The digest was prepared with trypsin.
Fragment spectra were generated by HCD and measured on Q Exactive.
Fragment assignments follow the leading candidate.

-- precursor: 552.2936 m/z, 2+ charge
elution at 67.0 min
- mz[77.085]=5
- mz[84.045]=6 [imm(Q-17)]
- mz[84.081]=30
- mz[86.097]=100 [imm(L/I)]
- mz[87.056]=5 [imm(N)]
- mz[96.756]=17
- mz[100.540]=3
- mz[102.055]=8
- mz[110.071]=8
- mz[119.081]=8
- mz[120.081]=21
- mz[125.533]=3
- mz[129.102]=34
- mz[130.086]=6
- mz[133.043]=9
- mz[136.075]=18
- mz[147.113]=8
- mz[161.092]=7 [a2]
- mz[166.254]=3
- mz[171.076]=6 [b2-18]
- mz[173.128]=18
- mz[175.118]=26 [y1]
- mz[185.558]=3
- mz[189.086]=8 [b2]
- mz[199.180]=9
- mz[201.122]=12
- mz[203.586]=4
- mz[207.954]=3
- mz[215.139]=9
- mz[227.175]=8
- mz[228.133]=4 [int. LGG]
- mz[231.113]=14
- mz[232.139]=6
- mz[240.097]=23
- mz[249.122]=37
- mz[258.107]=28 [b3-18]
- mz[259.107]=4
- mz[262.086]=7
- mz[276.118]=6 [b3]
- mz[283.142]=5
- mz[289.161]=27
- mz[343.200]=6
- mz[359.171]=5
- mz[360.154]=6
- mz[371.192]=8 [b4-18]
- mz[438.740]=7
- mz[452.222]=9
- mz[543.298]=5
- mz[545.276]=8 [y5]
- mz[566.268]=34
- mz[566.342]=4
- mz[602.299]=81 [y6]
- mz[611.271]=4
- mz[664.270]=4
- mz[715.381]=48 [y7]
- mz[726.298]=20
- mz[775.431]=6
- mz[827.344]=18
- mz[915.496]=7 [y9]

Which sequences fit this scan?
TSSLLGGNQAR
Certainty: almost certain
Competing matches: -
Apparently also in the isolation window: EFTC(+57.02)NYGGR (2+, m/z 552.23): y2 232.139; y3 289.161; y4 452.222; y5 566.268; y6 726.298; y7 827.344